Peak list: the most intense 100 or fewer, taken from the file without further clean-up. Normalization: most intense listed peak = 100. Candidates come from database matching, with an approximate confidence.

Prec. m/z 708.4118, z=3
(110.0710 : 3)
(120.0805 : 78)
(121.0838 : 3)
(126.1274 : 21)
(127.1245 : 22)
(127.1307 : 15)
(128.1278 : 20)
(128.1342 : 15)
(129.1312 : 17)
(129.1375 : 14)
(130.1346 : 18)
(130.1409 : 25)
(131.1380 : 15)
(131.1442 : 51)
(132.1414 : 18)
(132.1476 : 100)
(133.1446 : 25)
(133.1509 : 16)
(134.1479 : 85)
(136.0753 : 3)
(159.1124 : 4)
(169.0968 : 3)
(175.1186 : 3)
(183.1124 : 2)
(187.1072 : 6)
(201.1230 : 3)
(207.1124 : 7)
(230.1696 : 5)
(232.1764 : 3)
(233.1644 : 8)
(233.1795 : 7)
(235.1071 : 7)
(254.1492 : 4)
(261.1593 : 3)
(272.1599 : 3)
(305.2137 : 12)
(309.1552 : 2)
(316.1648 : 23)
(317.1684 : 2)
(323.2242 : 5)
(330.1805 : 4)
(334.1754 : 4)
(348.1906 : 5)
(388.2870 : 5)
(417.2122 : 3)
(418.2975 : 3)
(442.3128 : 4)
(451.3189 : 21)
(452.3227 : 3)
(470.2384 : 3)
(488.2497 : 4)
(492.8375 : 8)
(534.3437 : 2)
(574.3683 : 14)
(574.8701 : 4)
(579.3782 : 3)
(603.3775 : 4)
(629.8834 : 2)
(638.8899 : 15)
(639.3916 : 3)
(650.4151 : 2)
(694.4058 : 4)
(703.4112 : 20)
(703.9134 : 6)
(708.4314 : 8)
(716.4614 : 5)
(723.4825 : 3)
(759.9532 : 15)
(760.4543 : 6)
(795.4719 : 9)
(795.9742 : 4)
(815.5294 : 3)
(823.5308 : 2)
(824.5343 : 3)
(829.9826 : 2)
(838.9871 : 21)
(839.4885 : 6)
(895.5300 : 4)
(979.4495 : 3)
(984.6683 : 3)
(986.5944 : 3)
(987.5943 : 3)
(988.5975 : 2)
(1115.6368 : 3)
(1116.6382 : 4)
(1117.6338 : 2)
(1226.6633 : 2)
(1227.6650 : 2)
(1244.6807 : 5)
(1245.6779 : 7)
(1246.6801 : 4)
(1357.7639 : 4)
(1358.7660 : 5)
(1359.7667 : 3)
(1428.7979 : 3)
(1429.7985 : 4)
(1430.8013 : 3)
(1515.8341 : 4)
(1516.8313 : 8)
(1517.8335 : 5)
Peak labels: y1 (451.3189), y2^2 (442.3128), y3 (984.6683), y3^2 (492.8375), y4^2 (574.3683), y5^2 (638.8899), y6^2 (703.4112), y7^2 (759.9532), y8^2 (795.4719), y9^2 (838.9871), y10^2 (895.5300), b2 (187.1072), b3 (334.1754), y5-H2O^2 (629.8834), y6-H2O^2 (694.4058), y9-H2O^2 (829.9826), b2-H2O (169.0968), b3-H2O (316.1648), a2 (159.1124), int(LS-H2O) (183.1124), int(LS) (201.1230), int(SF-CO) (207.1124), int(FL-CO) (233.1644), int(SF) (235.1071), int(LSA-H2O) (254.1492), int(FL) (261.1593), int(LSA) (272.1599), int(SFL-H2O) (330.1805), int(SFL) (348.1906), imm F (120.0805), imm Y (136.0753), whole tag (305.2137), reporter (126.1274), reporter (127.1245), reporter (127.1307), reporter (128.1278), reporter (128.1342), reporter (129.1312), reporter (129.1375), reporter (130.1346), reporter (130.1409), reporter (131.1380), reporter (131.1442), reporter (132.1414), reporter (132.1476), reporter (133.1446), reporter (133.1509), reporter (134.1479), imm F iso1 (121.0838), b3-H2O iso1 (317.1684), y1 iso1 (452.3227), y4^2 iso1 (574.8701), y5^2 iso1 (639.3916), y6^2 iso1 (703.9134), y7^2 iso1 (760.4543), y8^2 iso1 (795.9742), y9^2 iso1 (839.4885)
Matches:
- VSFLSALEEYTK[TMTpro]K[TMTpro]: 99%
Mods: a TMTpro tag on K12 and a TMTpro tag on K13
Calculated monoisotopic mass: 2122.2171 Da
Explained intensity: 84%
Protein: Apolipoprotein A-I (APOA1, P02647)
Position in protein: 251-263
Residues the ladder does not order: V1-S2

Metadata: In terms of species, the sample is from Homo sapiens. The digest was prepared with trypsin. Which instrument and fragmentation? Orbitrap Exploris 480 and HCD.